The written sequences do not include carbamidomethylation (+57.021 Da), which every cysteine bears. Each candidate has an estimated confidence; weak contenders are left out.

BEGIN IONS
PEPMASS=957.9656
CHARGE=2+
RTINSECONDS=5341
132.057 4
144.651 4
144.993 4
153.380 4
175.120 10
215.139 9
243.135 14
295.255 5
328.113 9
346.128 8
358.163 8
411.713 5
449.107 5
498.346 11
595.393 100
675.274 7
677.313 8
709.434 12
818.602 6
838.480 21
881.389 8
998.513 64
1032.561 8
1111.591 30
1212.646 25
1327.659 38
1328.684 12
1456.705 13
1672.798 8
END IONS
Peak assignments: 175.120 (y1), 215.139 (a2), 243.135 (b2), 328.113 (int(EDT-H2O)), 346.128 (int(EDT)), 358.163 (b3), 498.346 (y4), 595.393 (y5), 709.434 (y6), 838.480 (y7), 998.513 (y8), 1111.591 (y9), 1212.646 (y10), 1327.659 (y11), 1456.705 (y12), 1672.798 (y14)
Proposed sequence: LEDTEDTLCENPPLLR
Est. probability: 0.99
Modifications: only the fixed ones | Molecular formula: C80H131N21O31S | Error: +6.6 ppm | Matched intensity: 83% | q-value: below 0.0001 | Measured neutral mass: 1913.917 Da

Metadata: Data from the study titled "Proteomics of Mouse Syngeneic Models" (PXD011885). Material from Mus musculus was analysed. Ten commonly used mouse syngeneic tumor models were characterised by proteomics, alongside genomics and transcriptomics, to compare them with human tumors for immuno-oncology model selection. Cells grown in vitro and tumors grown in immunocompetent strain-matched mice were split into membrane-enriched and soluble fractions. These runs are membrane fractions, one per model. Lysis in 100 mM sodium carbonate; 20,000 g pellet as membrane fraction solubilised in RIPA; FASP digestion with trypsin/LysC; nano-LC C18 EASY-Spray column on Q Exactive, label-free (LFQ). Sample conditions: strain: A20; tumor type: B cell lymphoma; extract: membrane-enriched fraction. Peptides were generated by digestion with trypsin. The instrument in this experiment was Q Exactive; ions were fragmented by HCD.